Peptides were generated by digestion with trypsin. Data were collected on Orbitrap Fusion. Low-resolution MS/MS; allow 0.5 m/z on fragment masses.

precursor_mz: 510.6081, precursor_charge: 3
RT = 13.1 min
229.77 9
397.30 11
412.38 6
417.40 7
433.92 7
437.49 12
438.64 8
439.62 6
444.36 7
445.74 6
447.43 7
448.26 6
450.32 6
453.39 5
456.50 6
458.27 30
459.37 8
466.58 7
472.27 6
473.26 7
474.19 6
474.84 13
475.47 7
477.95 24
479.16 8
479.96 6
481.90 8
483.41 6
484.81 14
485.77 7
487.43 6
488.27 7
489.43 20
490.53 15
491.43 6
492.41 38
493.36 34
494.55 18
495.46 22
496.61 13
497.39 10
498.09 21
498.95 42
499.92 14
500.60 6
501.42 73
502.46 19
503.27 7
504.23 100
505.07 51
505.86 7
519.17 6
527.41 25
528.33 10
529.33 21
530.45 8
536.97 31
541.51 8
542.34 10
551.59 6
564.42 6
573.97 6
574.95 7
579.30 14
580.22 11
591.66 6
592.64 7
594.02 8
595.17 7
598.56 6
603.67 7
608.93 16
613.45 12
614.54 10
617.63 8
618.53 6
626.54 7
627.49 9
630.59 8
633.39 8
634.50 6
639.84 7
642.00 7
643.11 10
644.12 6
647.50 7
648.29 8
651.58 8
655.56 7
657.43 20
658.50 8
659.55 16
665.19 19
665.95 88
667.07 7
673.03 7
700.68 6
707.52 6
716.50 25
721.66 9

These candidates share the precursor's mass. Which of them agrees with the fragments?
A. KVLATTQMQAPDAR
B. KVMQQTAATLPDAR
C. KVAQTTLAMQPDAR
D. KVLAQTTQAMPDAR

A. Counting the matched b and y ions gives 12 for A, 8 for B, 8 for C and 8 for D.

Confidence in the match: strong, 95%
What each peak is:
  458.27 y4
  529.33 y5
  657.43 y6
  412.38 b4
  437.49 b8²⁺
  501.42 b9²⁺
  536.97 b10²⁺
  492.41 b9-H2O²⁺
  643.11 b12²⁺ or y12-H2O²⁺
  459.37 y4 iso1
  530.45 y5 iso1
  658.50 y6 iso1